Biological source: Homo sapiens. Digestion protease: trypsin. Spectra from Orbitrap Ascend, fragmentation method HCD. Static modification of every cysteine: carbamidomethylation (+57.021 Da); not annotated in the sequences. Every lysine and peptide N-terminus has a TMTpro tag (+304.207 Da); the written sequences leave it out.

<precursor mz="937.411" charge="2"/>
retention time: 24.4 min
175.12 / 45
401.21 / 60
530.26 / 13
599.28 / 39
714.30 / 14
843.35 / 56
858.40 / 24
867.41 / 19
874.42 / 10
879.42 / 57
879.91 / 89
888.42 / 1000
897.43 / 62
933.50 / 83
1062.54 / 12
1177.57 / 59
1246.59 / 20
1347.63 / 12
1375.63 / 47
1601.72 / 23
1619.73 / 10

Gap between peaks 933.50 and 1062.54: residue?
With a residue mass of 129.04, glutamate (E) matches the gap of 129.04.

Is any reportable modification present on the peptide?
Modified: yes (phosphorylation on S8).

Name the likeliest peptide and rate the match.
* EREVDEDS(ph)EPER (confident)

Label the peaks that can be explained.
888.42 = parent-H3PO4 2+, 933.50 = b5, 401.21 = y3, 1177.57 = b7, 843.35 = y7-H3PO4, 1375.63 = b9-H3PO4, 175.12 = y1, 599.28 = y5-H3PO4, 1601.72 = b11-H3PO4, 1246.59 = b8-H3PO4, 714.30 = y6-H3PO4, 530.26 = y4, 1062.54 = b6

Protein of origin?
Ubiquitin carboxyl-terminal hydrolase 39 (USP39, Q53GS9), residues 75 to 86.

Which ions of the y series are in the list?
y1, y3 and y4.